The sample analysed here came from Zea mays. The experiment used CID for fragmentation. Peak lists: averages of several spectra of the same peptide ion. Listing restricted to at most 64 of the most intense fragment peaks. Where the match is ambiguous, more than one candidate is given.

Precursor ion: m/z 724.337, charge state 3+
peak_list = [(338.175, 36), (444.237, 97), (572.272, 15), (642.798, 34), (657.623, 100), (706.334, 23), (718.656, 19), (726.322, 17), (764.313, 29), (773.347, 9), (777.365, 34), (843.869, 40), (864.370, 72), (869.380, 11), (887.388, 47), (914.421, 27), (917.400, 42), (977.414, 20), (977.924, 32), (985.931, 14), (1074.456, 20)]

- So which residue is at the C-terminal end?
  Lysine (K).

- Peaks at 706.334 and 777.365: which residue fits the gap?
  The gap comes to 71.031. The residue that fits is alanine (A), residue mass 71.037.

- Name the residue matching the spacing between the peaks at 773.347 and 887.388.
  The two peaks differ by 114.041; this matches asparagine (N), residue mass 114.043.

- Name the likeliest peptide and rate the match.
  SIHFSNSNPLC(+57.02)HAFDPEAK (0.99)

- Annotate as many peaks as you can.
  y4 at 444.237 | y6 at 706.334 | y7 at 777.365 | y8 at 914.421 | y9 at 1074.456 | y11(2+) at 642.798 | y15(2+) at 843.869 | y16(2+) at 917.400 | y17(2+) at 985.931 | y17(3+) at 657.623 | b3 at 338.175 | b5 at 572.272 | b7 at 773.347 | b8 at 887.388 | b15(2+) at 864.370 | b17(2+) at 977.414 | b8-H2O at 869.380 | prec-NH3(3+) at 718.656 | internal PLC(+57.02)HAF at 726.322 | b17(2+) M+1 at 977.924